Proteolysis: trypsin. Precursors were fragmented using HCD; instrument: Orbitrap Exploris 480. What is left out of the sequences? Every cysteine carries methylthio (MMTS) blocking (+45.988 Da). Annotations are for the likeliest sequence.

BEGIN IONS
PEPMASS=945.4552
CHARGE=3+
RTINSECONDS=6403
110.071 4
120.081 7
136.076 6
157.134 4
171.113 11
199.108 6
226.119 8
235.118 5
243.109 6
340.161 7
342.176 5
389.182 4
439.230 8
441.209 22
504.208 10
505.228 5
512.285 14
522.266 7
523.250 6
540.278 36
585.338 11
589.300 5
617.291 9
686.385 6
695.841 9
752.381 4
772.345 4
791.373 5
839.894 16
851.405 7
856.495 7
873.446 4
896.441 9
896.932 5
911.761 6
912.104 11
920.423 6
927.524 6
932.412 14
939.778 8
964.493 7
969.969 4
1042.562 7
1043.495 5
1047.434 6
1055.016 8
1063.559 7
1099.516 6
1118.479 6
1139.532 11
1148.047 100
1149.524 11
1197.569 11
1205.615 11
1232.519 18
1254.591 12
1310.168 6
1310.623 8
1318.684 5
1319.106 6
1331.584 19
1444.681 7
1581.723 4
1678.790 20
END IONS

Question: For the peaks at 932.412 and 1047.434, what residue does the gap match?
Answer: The separation is 115.022, consistent with aspartate (D) at residue mass 115.027.

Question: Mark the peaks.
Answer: [(932.41, "y7"), (1047.43, "y8"), (1118.48, "y9"), (1232.52, "y10"), (1331.58, "y11"), (1444.68, "y12"), (1581.72, "y13"), (791.37, "y13++"), (1678.79, "y14"), (839.89, "y14++"), (896.44, "y15++"), (1099.52, "y18++"), (1148.05, "y19++"), (1197.57, "y20++"), (1254.59, "y21++"), (199.11, "b2"), (441.21, "b4"), (540.28, "b5"), (1043.50, "b9"), (695.84, "b12++"), (752.38, "b13++"), (522.27, "b5-H2O"), (523.25, "b5-NH3"), (1139.53, "b10-NH3"), (171.11, "a2"), (512.29, "a5"), (939.78, "precursor-NH3+++"), (226.12, "internal-PQ"), (235.12, "internal-PH"), (243.11, "internal-QN"), (340.16, "internal-PQN"), (342.18, "internal-QNV"), (389.18, "internal-PYQ"), (439.23, "internal-PQNV"), (504.21, "internal-PYQD"), (617.29, "internal-PYQDL"), (110.07, "immonium H"), (120.08, "immonium F"), (136.08, "immonium Y")]

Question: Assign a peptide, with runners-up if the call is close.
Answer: {"TPQNVPYQDLPHLVNADGQYLFCR": 0.99}

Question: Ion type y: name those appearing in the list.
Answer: y7, y8, y9, y10, y11, y12, y13, y14, y15, y18, y19, y20 and y21.

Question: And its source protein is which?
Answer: Monoglyceride lipase (Mgll, Q8R431), residues 10 to 33.